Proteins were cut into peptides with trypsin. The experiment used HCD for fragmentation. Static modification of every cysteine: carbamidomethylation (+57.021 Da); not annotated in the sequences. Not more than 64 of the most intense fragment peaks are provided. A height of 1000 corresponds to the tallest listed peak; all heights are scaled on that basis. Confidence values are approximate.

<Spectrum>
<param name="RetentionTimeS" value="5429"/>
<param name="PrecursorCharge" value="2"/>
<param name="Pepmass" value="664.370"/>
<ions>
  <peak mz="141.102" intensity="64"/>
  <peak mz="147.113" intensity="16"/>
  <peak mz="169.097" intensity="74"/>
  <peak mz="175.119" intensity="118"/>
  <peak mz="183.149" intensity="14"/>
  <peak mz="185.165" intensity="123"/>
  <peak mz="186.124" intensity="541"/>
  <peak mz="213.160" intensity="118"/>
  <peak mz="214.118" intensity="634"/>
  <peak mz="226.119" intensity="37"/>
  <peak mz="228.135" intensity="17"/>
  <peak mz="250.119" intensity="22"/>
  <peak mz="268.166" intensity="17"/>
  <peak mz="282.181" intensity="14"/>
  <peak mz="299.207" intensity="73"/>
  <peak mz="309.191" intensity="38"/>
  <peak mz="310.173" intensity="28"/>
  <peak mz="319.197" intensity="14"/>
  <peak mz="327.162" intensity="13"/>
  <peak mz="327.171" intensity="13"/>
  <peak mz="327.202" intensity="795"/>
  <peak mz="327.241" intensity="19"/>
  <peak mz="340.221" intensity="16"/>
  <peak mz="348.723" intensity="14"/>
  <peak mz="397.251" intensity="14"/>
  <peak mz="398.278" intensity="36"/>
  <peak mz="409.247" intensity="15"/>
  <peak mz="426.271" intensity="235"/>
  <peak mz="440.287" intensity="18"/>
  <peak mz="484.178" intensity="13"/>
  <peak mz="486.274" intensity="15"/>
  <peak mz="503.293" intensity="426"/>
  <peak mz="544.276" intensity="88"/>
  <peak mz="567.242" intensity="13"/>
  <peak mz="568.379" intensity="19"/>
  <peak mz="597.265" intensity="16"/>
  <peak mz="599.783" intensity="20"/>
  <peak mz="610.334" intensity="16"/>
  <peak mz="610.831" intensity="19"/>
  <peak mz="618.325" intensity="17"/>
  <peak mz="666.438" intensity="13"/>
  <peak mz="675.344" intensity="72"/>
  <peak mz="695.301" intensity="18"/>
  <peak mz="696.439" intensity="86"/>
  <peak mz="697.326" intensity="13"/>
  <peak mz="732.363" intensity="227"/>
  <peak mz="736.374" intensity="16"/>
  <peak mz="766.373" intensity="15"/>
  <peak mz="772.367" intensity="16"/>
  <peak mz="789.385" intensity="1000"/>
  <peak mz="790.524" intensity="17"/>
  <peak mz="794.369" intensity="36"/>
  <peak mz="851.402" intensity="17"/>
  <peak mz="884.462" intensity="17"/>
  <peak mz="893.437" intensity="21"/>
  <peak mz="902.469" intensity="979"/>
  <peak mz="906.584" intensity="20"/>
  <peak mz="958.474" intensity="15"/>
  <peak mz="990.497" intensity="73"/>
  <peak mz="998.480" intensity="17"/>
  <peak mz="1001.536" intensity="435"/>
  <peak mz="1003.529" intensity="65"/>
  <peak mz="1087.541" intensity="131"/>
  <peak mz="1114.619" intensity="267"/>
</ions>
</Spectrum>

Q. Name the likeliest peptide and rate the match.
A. NVLVIGGGDGGTIR (prob. 99%)

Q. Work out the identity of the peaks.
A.
175.119  y1
503.293  y5
618.325  y6
675.344  y7
732.363  y8
789.385  y9
902.469  y10
1001.536  y11
1114.619  y12
214.118  b2
327.202  b3
426.271  b4
884.462  y10-H2O
309.191  b3-H2O
310.173  b3-NH3
409.247  b4-NH3
186.124  a2
299.207  a3
398.278  a4
185.165  internal VL-CO
213.160  internal VL
228.135  internal IGG